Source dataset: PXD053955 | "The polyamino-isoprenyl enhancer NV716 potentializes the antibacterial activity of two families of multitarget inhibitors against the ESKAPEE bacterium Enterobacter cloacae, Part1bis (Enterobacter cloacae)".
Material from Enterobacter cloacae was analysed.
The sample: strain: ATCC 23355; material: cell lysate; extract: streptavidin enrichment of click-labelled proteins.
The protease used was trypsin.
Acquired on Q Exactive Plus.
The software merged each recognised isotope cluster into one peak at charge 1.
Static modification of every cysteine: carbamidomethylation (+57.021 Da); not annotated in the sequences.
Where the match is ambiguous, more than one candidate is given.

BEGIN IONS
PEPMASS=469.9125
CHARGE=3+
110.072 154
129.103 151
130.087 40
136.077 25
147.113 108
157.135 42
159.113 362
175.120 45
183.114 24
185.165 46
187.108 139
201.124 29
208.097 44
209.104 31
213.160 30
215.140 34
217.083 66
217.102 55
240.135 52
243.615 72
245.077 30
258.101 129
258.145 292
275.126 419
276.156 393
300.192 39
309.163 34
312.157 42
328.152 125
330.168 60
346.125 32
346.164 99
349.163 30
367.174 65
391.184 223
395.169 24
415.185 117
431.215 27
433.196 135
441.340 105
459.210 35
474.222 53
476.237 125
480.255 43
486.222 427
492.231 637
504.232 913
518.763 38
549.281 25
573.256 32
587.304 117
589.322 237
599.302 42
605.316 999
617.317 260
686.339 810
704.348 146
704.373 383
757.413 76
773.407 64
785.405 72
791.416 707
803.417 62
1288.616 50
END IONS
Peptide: HHASAISVLTDEK
Conf.: 99%
Mods: none
Elemental formula: C60H98N18O21
Calculated monoisotopic mass: 1406.7154 Da
Intensity explained: 89%
Cleavages seen: 11 of 12
Observed mass: 1406.716 Da
Order not fixed by the main ion series: none
Annotation: [(147.113, "y1"), (276.156, "y2"), (391.184, "y3"), (492.231, "y4"), (605.316, "y5"), (791.416, "y7"), (275.126, "b2"), (346.164, "b3"), (433.196, "b4"), (217.102, "b4++"), (504.232, "b5"), (617.317, "b6"), (309.163, "b6++"), (704.348, "b7"), (803.417, "b8"), (129.103, "y1-H2O"), (130.087, "y1-NH3"), (258.145, "y2-H2O"), (474.222, "y4-H2O"), (587.304, "y5-H2O"), (773.407, "y7-H2O"), (328.152, "b3-H2O"), (415.185, "b4-H2O"), (208.097, "b4-H2O++"), (486.222, "b5-H2O"), (243.615, "b5-H2O++"), (599.302, "b6-H2O"), (686.339, "b7-H2O"), (785.405, "b8-H2O"), (476.237, "a5"), (589.322, "a6"), (159.113, "int. SV-CO"), (183.114, "int. IS-H2O"), (185.165, "int. VL-CO"), (187.108, "int. SV"), (201.124, "int. IS"), (209.104, "int. HA"), (213.160, "int. VL"), (215.140, "int. LT"), (217.083, "int. TD"), (245.077, "int. DE"), (300.192, "int. ISV"), (312.157, "int. LTD-H2O"), (330.168, "int. LTD"), (346.125, "int. TDE"), (367.174, "int. HASA"), (459.210, "int. LTDE"), (110.072, "immonium H")]